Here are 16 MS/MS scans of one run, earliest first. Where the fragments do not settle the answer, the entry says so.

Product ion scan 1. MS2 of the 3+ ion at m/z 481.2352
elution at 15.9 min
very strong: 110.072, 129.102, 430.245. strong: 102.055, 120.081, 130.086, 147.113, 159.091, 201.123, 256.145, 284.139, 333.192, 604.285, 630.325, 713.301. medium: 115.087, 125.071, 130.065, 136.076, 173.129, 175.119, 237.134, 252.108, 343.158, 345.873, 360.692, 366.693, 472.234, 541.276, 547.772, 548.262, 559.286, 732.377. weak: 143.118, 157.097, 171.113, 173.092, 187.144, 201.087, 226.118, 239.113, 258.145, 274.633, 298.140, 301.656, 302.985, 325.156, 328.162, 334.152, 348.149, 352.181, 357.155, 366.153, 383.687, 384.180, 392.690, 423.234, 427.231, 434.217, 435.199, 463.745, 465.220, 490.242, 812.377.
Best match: M[Oxidation]TVHNNVAEPWK
Certainty: 0.99
Could also be: none
Molecular formula: C63H96N18O19S
Theoretical neutral mass: 1440.6820 Da
From protein: Glucose-1-phosphate cytidylyltransferase (rfbF, C7G9D9)
Protein's organism: Roseburia intestinalis
Neutral mass: 1440.684 Da
Ion assignments: 102.055 imm(E) | 110.072 imm(H) | 129.102 y(1)-H2O | 130.086 y(1)-NH3 | 147.113 y(1) | 159.091 imm(W) | 298.140 internal-AEP | 328.162 internal-NNV | 333.192 y(2) | 348.149 b(6)-H2O++ | 357.155 b(6)++ | 366.153 internal-HNN | 430.245 y(3) | 465.220 internal-VHNN | 541.276 y(4)-H2O | 547.772 y(9)++ | 559.286 y(4) | 630.325 y(5) | 713.301 b(6) | 812.377 b(7)

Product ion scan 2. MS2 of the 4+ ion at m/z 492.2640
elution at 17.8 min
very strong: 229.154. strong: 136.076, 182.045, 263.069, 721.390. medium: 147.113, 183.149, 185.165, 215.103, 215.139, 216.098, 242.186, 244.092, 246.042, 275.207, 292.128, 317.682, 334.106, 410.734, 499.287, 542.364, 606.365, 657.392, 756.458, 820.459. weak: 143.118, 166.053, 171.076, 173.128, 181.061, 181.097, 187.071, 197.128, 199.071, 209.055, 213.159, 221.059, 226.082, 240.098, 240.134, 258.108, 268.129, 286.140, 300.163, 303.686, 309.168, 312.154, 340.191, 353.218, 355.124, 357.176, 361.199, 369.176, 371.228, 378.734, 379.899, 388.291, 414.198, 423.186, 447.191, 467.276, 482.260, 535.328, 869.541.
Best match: LKEQYQNEIVDAM[Oxidation]IKK
Certainty: 0.99
Could also be: none
Molecular formula: C86H144N22O28S
Theoretical neutral mass: 1965.0241 Da
From protein: Large ribosomal subunit protein uL5 (rplE, C7GCZ3)
Protein's organism: Roseburia intestinalis
Neutral mass: 1965.027 Da
Ion assignments: 136.076 imm(Y) | 147.113 y(1) | 242.186 b(2) | 275.207 y(2) | 286.140 internal-VDA | 303.686 y(5)++ | 334.106 internal-DAM[Oxidation] | 353.218 b(3)-H2O | 357.176 internal-NEI | 361.199 y(6)++ | 371.228 b(3) | 378.734 y(7)-CH4SO++ | 388.291 y(3) | 410.734 y(7)++ | 447.191 internal-DAM[Oxidation]I | 467.276 y(8)++ | 482.260 b(4)-NH3 | 499.287 b(4) | 535.328 y(4) | 542.364 y(5)-CH4SO | 606.365 y(5) | 657.392 y(6)-CH4SO | 721.390 y(6) | 756.458 y(7)-CH4SO | 820.459 y(7) | 869.541 y(8)-CH4SO

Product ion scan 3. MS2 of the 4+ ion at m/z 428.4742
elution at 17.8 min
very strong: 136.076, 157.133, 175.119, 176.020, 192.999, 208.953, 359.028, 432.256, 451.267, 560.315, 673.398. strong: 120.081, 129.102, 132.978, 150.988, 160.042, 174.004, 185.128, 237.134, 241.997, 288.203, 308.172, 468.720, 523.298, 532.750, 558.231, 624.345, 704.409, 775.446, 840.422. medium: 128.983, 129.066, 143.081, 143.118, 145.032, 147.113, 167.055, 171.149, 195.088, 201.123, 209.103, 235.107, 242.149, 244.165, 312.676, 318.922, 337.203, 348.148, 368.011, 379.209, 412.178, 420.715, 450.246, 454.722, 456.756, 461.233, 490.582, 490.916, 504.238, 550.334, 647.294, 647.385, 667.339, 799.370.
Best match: AAVHAAYDHAGPVYLR
Certainty: 0.99
Could also be: none
Molecular formula: C78H115N23O21
Theoretical neutral mass: 1709.8638 Da
From protein: 1-deoxy-D-xylulose-5-phosphate synthase (dxs_1, C7GFA2)
Protein's organism: Roseburia intestinalis
Neutral mass: 1709.868 Da
Ion assignments: 136.076 imm(Y) | 143.081 b(2) | 175.119 y(1) | 242.149 b(3) | 288.203 y(2) | 308.172 internal-AVH | 379.209 b(4) | 450.246 b(5) | 451.267 y(3) | 456.756 y(8)++ | 468.720 b(9)++ | 490.582 y(13)+++ | 490.916 y(13)+++ isotope | 504.238 b(10)++ | 532.750 b(11)++ | 550.334 y(4) | 647.385 y(5) | 704.409 y(6) | 775.446 y(7) | 799.370 b(8)

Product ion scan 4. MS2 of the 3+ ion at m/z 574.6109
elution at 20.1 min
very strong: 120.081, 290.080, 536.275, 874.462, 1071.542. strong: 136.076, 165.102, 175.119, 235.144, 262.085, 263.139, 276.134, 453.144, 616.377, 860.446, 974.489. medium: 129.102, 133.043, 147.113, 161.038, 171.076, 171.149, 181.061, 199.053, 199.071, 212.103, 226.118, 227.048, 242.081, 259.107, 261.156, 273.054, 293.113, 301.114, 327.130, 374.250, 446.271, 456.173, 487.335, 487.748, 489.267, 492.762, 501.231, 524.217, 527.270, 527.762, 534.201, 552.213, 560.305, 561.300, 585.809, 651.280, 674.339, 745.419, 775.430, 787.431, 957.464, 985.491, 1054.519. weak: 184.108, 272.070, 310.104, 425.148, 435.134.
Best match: C[Carbamidomethyl]EYVVPNDEELAKR
Certainty: 0.99
Could also be: none
Molecular formula: C73H116N20O26S
Theoretical neutral mass: 1720.8090 Da
From protein: Gamma-DL-glutamyl hydrolase (pgdS, C7G5B1)
Protein's organism: Roseburia intestinalis
Neutral mass: 1720.811 Da
Ion assignments: 133.043 a(1) | 136.076 imm(Y) | 175.119 y(1) | 184.108 internal-PN-CO | 212.103 internal-PN | 235.144 internal-YV-CO | 262.085 a(2) | 263.139 internal-YV | 272.070 b(2)-H2O | 290.080 b(2) | 293.113 internal-EY | 327.130 internal-PND | 374.250 y(3) | 425.148 a(3) | 435.134 b(3)-H2O | 453.144 b(3) | 456.173 internal-PNDE | 487.335 y(4) | 487.748 y(8)++ | 524.217 a(4) | 527.270 y(9)-H2O++ | 527.762 y(9)-NH3++ | 534.201 b(4)-H2O | 536.275 y(9)++ | 552.213 b(4) | 585.809 y(10)++ | 616.377 y(5) | 651.280 b(5) | 745.419 y(6) | 860.446 y(7) | 957.464 y(8)-NH3 | 974.489 y(8) | 1054.519 y(9)-NH3 | 1071.542 y(9)

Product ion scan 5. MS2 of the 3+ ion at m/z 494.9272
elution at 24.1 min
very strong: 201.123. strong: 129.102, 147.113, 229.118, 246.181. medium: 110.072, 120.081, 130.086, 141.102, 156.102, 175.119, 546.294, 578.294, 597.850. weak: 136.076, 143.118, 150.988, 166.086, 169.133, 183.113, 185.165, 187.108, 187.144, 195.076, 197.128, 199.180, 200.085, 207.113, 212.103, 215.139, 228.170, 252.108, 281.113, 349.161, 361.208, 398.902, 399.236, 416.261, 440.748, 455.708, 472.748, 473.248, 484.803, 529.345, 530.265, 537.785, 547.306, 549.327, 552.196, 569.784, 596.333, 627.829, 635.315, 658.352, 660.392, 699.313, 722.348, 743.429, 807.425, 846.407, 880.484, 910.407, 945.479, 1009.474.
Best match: DIVPNHM[Oxidation]ISVDVK
Certainty: 0.99
Could also be: none
Molecular formula: C64H107N17O21S
Theoretical neutral mass: 1481.7548 Da
From protein: Phosphoribosylaminoimidazole-succinocarboxamide synthase (purC, C7GDM8)
Protein's organism: Roseburia intestinalis
Neutral mass: 1481.760 Da
Ion assignments: 110.072 imm(H) | 129.102 y(1)-H2O | 130.086 y(1)-NH3 | 147.113 y(1) | 169.133 internal-VP-CO | 187.108 internal-SV | 197.128 internal-VP | 201.123 a(2) | 212.103 internal-PN | 228.170 y(2)-H2O | 229.118 b(2) | 246.181 y(2) | 252.108 internal-NH | 349.161 internal-PNH | 361.208 y(3) | 440.748 y(8)-CH4SO++ | 472.748 y(8)++ | 546.294 y(10)-CH4SO++ | 547.306 y(5) | 569.784 y(10)-NH3++ | 578.294 y(10)++ | 627.829 y(11)++ | 660.392 y(6) | 743.429 y(7)-CH4SO | 807.425 y(7) | 880.484 y(8)-CH4SO

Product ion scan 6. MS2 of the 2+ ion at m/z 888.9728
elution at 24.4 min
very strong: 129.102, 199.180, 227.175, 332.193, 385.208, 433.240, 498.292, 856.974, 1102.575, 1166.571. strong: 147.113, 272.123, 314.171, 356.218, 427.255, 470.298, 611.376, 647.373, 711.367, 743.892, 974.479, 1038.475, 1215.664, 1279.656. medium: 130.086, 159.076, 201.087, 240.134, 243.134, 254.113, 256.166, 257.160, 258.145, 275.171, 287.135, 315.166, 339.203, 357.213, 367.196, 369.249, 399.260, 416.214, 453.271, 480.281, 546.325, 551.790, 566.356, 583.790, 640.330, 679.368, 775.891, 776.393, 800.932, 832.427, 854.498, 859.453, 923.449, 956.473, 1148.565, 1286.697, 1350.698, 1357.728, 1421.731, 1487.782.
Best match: LLEAAIKDM[Oxidation]ETITGQK
Certainty: 0.99
Could also be: none
Molecular formula: C76H133N19O27S
Theoretical neutral mass: 1775.9339 Da
From protein: Large ribosomal subunit protein uL5 (rplE, C7GCZ3)
Protein's organism: Roseburia intestinalis
Neutral mass: 1775.931 Da
Ion assignments: 129.102 y(1)-H2O | 130.086 y(1)-NH3 | 147.113 y(1) | 159.076 internal-TG | 199.180 a(2) | 201.087 internal-EA | 227.175 b(2) | 243.134 internal-LE | 254.113 internal-EAA-H2O | 256.166 internal-AAI | 257.160 y(2)-H2O | 258.145 y(2)-NH3 | 272.123 internal-EAA | 275.171 y(2) | 287.135 internal-TGQ | 314.171 internal-LEA | 315.166 y(3)-NH3 | 332.193 y(3) | 356.218 b(3) | 357.213 internal-IKD | 385.208 internal-LEAA | 399.260 a(4) | 416.214 y(4)-NH3 | 427.255 b(4) | 433.240 y(4) | 470.298 a(5) | 480.281 b(5)-H2O | 498.292 b(5) | 546.325 y(5) | 551.790 y(10)-CH4SO++ | 583.790 y(10)++ | 611.376 b(6) | 640.330 y(11)++ | 647.373 y(6) | 679.368 y(13)-CH4SO++ | 711.367 y(13)++ | 743.892 y(14)-CH4SO++ | 775.891 y(14)++ | 776.393 y(14)++ isotope | 832.427 y(15)++ | 854.498 b(8) | 856.974 prec-CH4SO++ | 859.453 y(8)-CH4SO | 923.449 y(8) | 974.479 y(9)-CH4SO | 1038.475 y(9) | 1102.575 y(10)-CH4SO | 1148.565 y(10)-H2O | 1166.571 y(10) | 1215.664 y(11)-CH4SO | 1279.656 y(11) | 1286.697 y(12)-CH4SO | 1350.698 y(12) | 1357.728 y(13)-CH4SO | 1421.731 y(13)

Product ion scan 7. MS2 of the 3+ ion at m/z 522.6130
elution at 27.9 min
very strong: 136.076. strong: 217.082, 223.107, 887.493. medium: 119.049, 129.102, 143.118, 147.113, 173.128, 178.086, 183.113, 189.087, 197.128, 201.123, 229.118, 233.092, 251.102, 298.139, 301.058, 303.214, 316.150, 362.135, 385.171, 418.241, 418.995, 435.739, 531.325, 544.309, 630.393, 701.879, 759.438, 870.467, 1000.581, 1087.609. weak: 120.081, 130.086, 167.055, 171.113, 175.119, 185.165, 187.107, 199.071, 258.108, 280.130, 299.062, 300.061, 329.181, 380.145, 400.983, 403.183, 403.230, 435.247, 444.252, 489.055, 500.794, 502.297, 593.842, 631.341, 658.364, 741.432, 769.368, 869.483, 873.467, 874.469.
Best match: YSEVSIQEVIDRK
Certainty: 0.99
Could also be: none
Molecular formula: C68H112N18O24
Theoretical neutral mass: 1564.8097 Da
From protein: Uridylate kinase (pyrH, C7GFX5)
Protein's organism: Roseburia intestinalis
Neutral mass: 1564.817 Da
Ion assignments: 129.102 y(1)-H2O | 130.086 y(1)-NH3 | 136.076 imm(Y) | 147.113 y(1) | 173.128 internal-SI-CO | 183.113 internal-SI-H2O | 187.107 internal-VS | 189.087 internal-SE-CO | 199.071 internal-SE-H2O | 201.123 internal-SI | 217.082 internal-SE | 223.107 a(2) | 229.118 internal-EV | 233.092 b(2)-H2O | 251.102 b(2) | 258.108 internal-QE | 298.139 internal-SEV-H2O | 303.214 y(2) | 316.150 internal-SEV | 329.181 internal-SIQ | 362.135 b(3)-H2O | 380.145 b(3) | 403.183 internal-SEVS | 418.241 y(3) | 435.247 y(7)-H2O++ | 435.739 y(7)-NH3++ | 444.252 y(7)++ | 500.794 y(8)++ | 531.325 y(4) | 544.309 y(9)++ | 593.842 y(10)++ | 630.393 y(5) | 658.364 y(11)++ | 701.879 y(12)++ | 741.432 y(6)-H2O | 759.438 y(6) | 869.483 y(7)-H2O | 870.467 y(7)-NH3 | 887.493 y(7) | 1000.581 y(8) | 1087.609 y(9)

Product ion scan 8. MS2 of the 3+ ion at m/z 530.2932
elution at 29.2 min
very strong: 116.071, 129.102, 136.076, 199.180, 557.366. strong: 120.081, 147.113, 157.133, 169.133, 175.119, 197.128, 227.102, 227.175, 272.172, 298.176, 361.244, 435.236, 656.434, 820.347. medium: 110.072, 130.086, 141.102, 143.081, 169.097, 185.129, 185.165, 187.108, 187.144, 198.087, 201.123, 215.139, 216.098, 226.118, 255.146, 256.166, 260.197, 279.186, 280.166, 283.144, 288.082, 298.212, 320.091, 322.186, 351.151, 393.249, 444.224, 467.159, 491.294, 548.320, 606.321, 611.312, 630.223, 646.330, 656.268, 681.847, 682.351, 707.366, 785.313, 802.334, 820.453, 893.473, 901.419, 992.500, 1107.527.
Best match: ILAALDGDITDSTRK
Certainty: 0.99
Could also be: none
Molecular formula: C67H117N19O25
Theoretical neutral mass: 1587.8468 Da
From protein: Membrane-associated protease 1 (RIL182_02785, C7GEE9)
Protein's organism: Roseburia intestinalis
Neutral mass: 1587.858 Da
Ion assignments: 129.102 y(1)-H2O | 130.086 y(1)-NH3 | 147.113 y(1) | 199.180 a(2) | 227.175 b(2) | 298.212 b(3) | 491.294 y(4) | 606.321 y(5) | 646.330 y(12)++ | 681.847 y(13)++ | 682.351 y(13)++ isotope | 707.366 y(6) | 820.453 y(7) | 992.500 y(9) | 1107.527 y(10)

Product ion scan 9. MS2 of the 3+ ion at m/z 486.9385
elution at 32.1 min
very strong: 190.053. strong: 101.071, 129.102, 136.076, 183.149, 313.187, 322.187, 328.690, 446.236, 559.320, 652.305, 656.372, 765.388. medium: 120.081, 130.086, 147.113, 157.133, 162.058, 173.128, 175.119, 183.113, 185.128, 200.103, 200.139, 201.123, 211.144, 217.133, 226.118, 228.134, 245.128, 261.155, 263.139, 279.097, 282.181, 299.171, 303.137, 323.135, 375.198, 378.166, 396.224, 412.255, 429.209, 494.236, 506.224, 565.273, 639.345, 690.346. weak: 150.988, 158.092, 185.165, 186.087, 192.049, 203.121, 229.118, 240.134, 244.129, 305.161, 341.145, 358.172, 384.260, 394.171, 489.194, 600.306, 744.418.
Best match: IAQVYDIPIANNK
Certainty: 0.99
Could also be: none
Molecular formula: C66H107N17O20
Theoretical neutral mass: 1457.7878 Da
Neutral mass: 1457.794 Da
Ion assignments: 101.071 imm(Q) | 129.102 y(1)-H2O | 130.086 y(1)-NH3 | 136.076 imm(Y) | 147.113 y(1) | 157.133 a(2) | 185.128 b(2) | 244.129 y(2)-NH3 | 261.155 y(2) | 282.181 internal-PIA | 299.171 internal-AQV | 313.187 b(3) | 328.690 y(6)++ | 358.172 y(3)-NH3 | 375.198 y(3) | 378.166 internal-VYD | 384.260 a(4) | 396.224 internal-PIAN | 412.255 b(4) | 429.209 y(4)-NH3 | 446.236 y(4) | 506.224 internal-QVYD | 559.320 y(5) | 639.345 y(6)-NH3 | 656.372 y(6) | 690.346 b(6)

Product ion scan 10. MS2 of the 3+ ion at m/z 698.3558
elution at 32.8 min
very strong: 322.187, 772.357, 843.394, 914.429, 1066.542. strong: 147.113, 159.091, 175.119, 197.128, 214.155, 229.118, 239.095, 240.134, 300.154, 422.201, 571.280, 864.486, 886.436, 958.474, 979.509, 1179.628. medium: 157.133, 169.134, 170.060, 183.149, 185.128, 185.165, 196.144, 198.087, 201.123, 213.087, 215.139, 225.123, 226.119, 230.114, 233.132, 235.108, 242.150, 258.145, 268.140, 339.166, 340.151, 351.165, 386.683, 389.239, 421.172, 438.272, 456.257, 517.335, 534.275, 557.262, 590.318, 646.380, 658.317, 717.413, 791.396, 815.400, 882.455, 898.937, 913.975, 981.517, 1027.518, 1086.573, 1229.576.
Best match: RGELDSNAALSDFAEKLEK
Certainty: 0.99
Could also be: none
Molecular formula: C89H145N25O33
Theoretical neutral mass: 2092.0437 Da
Neutral mass: 2092.046 Da
Ion assignments: 147.113 y(1) | 157.133 internal-AL-CO | 185.128 internal-AL | 201.123 internal-LS | 229.118 internal-LD | 258.145 y(2)-H2O | 300.154 internal-GEL | 386.683 b(7)++ | 389.239 y(3) | 421.172 internal-SDFA | 422.201 b(8)++ | 456.257 b(4) | 517.335 y(4) | 571.280 b(5) | 590.318 y(10)++ | 646.380 y(5) | 658.317 b(6) | 717.413 y(6) | 772.357 b(7) | 815.400 a(8) | 843.394 b(8) | 864.486 y(7) | 886.436 a(9) | 914.429 b(9) | 979.509 y(8) | 1027.518 b(10) | 1066.542 y(9) | 1179.628 y(10) | 1229.576 b(12)

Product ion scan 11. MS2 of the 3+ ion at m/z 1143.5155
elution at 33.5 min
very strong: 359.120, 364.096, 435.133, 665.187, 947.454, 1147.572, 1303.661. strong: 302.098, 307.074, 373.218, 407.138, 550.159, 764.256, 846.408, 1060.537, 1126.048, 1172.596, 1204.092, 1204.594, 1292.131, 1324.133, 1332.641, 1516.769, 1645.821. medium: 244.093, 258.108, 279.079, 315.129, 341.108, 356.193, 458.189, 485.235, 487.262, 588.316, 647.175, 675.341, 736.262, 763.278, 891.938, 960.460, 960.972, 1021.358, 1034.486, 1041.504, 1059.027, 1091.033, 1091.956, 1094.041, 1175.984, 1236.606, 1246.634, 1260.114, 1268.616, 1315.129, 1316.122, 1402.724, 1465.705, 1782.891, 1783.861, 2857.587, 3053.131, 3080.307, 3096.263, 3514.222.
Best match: C[Carbamidomethyl]YGADDVQEGVAIMHHENVGVSITGNSTNPTR
Certainty: 0.90
Could also be: none
Molecular formula: C141H222N44O52S2
Theoretical neutral mass: 3427.5521 Da
From protein: GGGtGRT protein (RIL182_01792, C7GFG3)
Protein's organism: Roseburia intestinalis
Neutral mass: 3427.525 Da
Ion assignments: 244.093 internal-GAD | 302.098 internal-ADD | 315.129 internal-QEG | 356.193 y(3)-NH3 | 359.120 internal-GADD | 373.218 y(3) | 458.189 internal-DDVQ | 487.262 y(4) | 588.316 y(5) | 675.341 y(6) | 763.278 b(7)-H2O | 846.408 y(8) | 891.938 y(17)++ | 947.454 y(9) | 960.460 y(18)++ | 1021.358 b(9)-NH3 | 1060.537 y(10) | 1091.956 b(20)++ | 1147.572 y(11) | 1246.634 y(12) | 1303.661 y(13) | 1316.122 y(25)-NH3++ | 1402.724 y(14) | 1516.769 y(15) | 1645.821 y(16) | 1782.891 y(17)

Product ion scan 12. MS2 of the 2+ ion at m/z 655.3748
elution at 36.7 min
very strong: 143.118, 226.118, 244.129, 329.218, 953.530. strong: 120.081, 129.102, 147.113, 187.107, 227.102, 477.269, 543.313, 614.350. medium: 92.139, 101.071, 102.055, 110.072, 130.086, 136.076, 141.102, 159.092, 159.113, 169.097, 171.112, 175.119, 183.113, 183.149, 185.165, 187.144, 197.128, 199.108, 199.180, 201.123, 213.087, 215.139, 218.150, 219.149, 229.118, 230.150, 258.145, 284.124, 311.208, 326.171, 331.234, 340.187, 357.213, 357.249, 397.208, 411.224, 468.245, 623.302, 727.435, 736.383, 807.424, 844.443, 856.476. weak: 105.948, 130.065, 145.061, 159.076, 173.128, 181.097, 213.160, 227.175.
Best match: VSGIPEIAPDLAK
Certainty: 0.99
Could also be: none
Molecular formula: C59H100N14O19
Theoretical neutral mass: 1308.7289 Da
From protein: D-alanine--D-alanine ligase (ddl, C7G8P6)
Protein's organism: Roseburia intestinalis
Neutral mass: 1308.735 Da
Ion assignments: 102.055 imm(E) | 129.102 y(1)-H2O | 130.086 y(1)-NH3 | 143.118 internal-GI-CO | 145.061 internal-SG | 147.113 y(1) | 159.113 a(2) | 169.097 b(2)-H2O | 171.112 internal-GI | 187.107 b(2) | 199.108 internal-PE-CO | 201.123 y(2)-NH3 | 213.087 internal-PD | 218.150 y(2) | 226.118 b(3)-H2O | 227.102 internal-PE | 229.118 internal-DL | 244.129 b(3) | 258.145 internal-SGI | 284.124 internal-APD | 326.171 internal-PDL | 329.218 a(4) | 331.234 y(3) | 340.187 internal-IPE | 357.213 b(4) | 397.208 internal-GIPE | 411.224 internal-PEIA | 477.269 y(9)++ | 543.313 y(5) | 614.350 y(6) | 623.302 internal-PEIAPD | 727.435 y(7) | 856.476 y(8) | 953.530 y(9)

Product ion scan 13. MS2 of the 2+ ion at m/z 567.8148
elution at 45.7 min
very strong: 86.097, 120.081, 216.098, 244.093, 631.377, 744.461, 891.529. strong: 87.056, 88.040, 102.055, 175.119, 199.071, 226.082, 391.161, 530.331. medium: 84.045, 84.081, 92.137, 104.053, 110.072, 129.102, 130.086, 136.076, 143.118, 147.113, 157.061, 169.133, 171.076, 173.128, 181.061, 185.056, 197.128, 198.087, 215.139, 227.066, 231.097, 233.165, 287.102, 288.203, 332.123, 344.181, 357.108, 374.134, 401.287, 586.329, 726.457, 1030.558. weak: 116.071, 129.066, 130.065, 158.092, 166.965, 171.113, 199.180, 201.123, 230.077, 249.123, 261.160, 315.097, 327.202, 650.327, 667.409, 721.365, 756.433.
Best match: NEFLTELLR
Certainty: 0.99
Could also be: none
Molecular formula: C51H83N13O16
Theoretical neutral mass: 1133.6081 Da
From protein: Farnesyl diphosphate synthase (RIL182_01733, C7GCD1)
Protein's organism: Roseburia intestinalis
Neutral mass: 1133.615 Da
Ion assignments: 84.045 imm(E-H2O) | 86.097 imm(L/I) | 87.056 a(1) | 102.055 imm(E) | 120.081 imm(F) | 158.092 y(1)-NH3 | 175.119 y(1) | 197.128 internal-LT-H2O | 215.139 internal-LT | 216.098 a(2) | 226.082 b(2)-H2O | 227.066 b(2)-NH3 | 231.097 internal-TE | 233.165 internal-FL-CO | 244.093 b(2) | 261.160 internal-FL | 288.203 y(2) | 344.181 internal-LTE | 374.134 b(3)-NH3 | 391.161 b(3) | 401.287 y(3) | 530.331 y(4) | 631.377 y(5) | 726.457 y(6)-H2O | 744.461 y(6) | 891.529 y(7)

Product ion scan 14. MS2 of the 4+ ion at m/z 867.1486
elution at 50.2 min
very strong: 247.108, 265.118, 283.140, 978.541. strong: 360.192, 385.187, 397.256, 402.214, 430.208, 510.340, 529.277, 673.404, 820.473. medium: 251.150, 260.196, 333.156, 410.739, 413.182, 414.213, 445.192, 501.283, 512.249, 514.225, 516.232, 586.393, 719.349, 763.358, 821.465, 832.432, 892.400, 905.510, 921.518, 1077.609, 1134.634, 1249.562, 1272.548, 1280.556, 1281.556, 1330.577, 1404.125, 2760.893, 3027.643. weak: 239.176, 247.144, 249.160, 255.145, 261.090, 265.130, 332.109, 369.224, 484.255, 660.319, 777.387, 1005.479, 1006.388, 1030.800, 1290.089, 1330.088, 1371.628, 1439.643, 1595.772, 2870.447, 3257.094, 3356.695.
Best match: YTIPNAFVMEYEEHM[Oxidation]DDETGVGTFYLHIK
Certainty: 0.45
Could also be: YTIPNAFVM[Oxidation]EYEEHMDDETGVGTFYLHIK (0.45)
From protein: Membrane-associated protease 1 (RIL182_02786, C7GEF0)
Protein's organism: Roseburia intestinalis
Neutral mass: 3464.565 Da
Ion assignments (best match): 247.108 b(2)-H2O | 247.144 internal-FV | 251.150 internal-LH | 260.196 y(2) | 261.090 internal-ME | 265.118 b(2) | 283.140 internal-PNA | 333.156 internal-NAF | 360.192 b(3)-H2O | 397.256 y(3) | 410.739 y(6)++ | 414.213 internal-YLH | 430.208 internal-PNAF | 510.340 y(4) | 529.277 internal-PNAFV | 660.319 internal-PNAFVM | 673.404 y(5) | 820.473 y(6) | 921.518 y(7) | 978.541 y(8) | 1077.609 y(9) | 1134.634 y(10) | 1280.556 y(21)++ | 1330.088 y(22)++

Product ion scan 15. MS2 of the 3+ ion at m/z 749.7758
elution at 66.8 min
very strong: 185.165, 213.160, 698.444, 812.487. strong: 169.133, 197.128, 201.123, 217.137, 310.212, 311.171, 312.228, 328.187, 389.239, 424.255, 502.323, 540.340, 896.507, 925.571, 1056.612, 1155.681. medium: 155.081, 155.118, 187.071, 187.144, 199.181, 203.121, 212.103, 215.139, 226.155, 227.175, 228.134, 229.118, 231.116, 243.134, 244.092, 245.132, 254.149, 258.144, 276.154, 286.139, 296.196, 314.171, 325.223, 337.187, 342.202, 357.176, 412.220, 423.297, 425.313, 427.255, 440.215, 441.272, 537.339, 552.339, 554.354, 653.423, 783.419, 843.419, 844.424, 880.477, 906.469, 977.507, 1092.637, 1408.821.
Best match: IVVIDIGEGPVVMINPVILEK
Certainty: 0.99
Could also be: none
Molecular formula: C104H179N23O29S
Theoretical neutral mass: 2246.2960 Da
Neutral mass: 2246.306 Da
Ion assignments: 155.081 internal-GP | 169.133 internal-PV-CO | 185.165 a(2) | 187.071 internal-GE | 197.128 internal-PV | 199.181 internal-IL-CO | 201.123 internal-ID-CO | 203.121 internal-VM-CO | 212.103 internal-NP | 213.160 b(2) | 215.139 internal-LE-CO | 217.137 internal-MI-CO | 227.175 internal-IL | 228.134 internal-IN | 229.118 internal-ID | 231.116 internal-VM | 243.134 internal-LE | 244.092 internal-GEG | 245.132 internal-MI | 254.149 internal-GPV | 258.144 y(2)-H2O | 276.154 y(2) | 286.139 internal-DIG | 296.196 internal-PVV | 310.212 internal-PVI | 311.171 internal-NPV | 312.228 b(3) | 328.187 internal-VID | 342.202 internal-IDI | 357.176 internal-IGEG | 389.239 y(3) | 423.297 internal-PVIL | 424.255 internal-INPV | 425.313 b(4) | 427.255 internal-VVID | 441.272 internal-VIDI | 502.323 y(4) | 540.340 b(5) | 552.339 internal-PVILE | 653.423 b(6) | 698.444 y(6) | 812.487 y(7) | 896.507 b(9) | 925.571 y(8) | 1056.612 y(9) | 1092.637 b(11) | 1155.681 y(10) | 1408.821 y(13)

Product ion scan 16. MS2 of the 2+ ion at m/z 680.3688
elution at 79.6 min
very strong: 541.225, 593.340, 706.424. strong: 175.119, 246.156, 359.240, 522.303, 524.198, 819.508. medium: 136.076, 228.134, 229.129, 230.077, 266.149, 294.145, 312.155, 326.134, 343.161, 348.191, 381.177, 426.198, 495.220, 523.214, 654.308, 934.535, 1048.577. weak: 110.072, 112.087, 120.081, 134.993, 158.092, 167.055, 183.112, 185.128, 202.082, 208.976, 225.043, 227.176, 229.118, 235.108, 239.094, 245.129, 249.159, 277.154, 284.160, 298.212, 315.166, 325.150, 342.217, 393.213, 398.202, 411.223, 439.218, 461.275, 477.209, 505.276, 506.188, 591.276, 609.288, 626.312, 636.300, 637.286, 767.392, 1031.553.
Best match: [Gln->pyro-Glu]-QSLNDLLAYLAR
Certainty: 0.99
Could also be: none
Molecular formula: C61H98N16O19
Theoretical neutral mass: 1358.7194 Da
Neutral mass: 1358.723 Da
Ion assignments: 112.087 imm(R-NH3) | 136.076 imm(Y) | 158.092 y(1)-NH3 | 175.119 y(1) | 185.128 internal-LA | 202.082 internal-ND-CO | 227.176 internal-LL | 228.134 internal-LN | 229.118 internal-DL | 229.129 y(2)-NH3 | 230.077 internal-ND | 235.108 internal-AY | 246.156 y(2) | 249.159 internal-YL-CO | 277.154 internal-YL | 284.160 a(3) | 294.145 b(3)-H2O | 298.212 internal-LLA | 312.155 b(3) | 315.166 internal-SLN | 342.217 y(3)-NH3 | 343.161 internal-LND | 348.191 internal-LAY | 359.240 y(3) | 398.202 a(4) | 426.198 b(4) | 461.275 internal-LLAY | 505.276 y(4)-NH3 | 522.303 y(4) | 523.214 b(5)-H2O | 524.198 b(5)-NH3 | 541.225 b(5) | 593.340 y(5) | 626.312 a(6) | 636.300 b(6)-H2O | 637.286 b(6)-NH3 | 654.308 b(6) | 706.424 y(6) | 767.392 b(7) | 819.508 y(7) | 934.535 y(8) | 1031.553 y(9)-NH3 | 1048.577 y(9)

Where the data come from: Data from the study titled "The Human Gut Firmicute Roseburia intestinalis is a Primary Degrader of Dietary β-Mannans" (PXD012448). Species: Roseburia intestinalis L1-82. The study asks how the gut Firmicute Roseburia intestinalis degrades dietary β-mannans. Cultures grown on YCFA with glucose or acetylated galactoglucomannan (AcGGM) as sole carbon source were compared by label-free proteomics of gel-fractionated proteins. Mid-exponential cultures; bead-beating lysis, TCA precipitation, SDS-PAGE cut into five slices, in-gel tryptic digestion, C18 ZipTip desalting; nanoLC-MS/MS on Q Exactive; MaxQuant label-free quantification. The sample: strain: L1-82; genome: PRJNA30005; medium: YCFA with 0.5% acetylated galactoglucomannan; time: mid-exponential phase. Cleaved with trypsin. The instrument was Q Exactive, and the fragmentation method was HCD.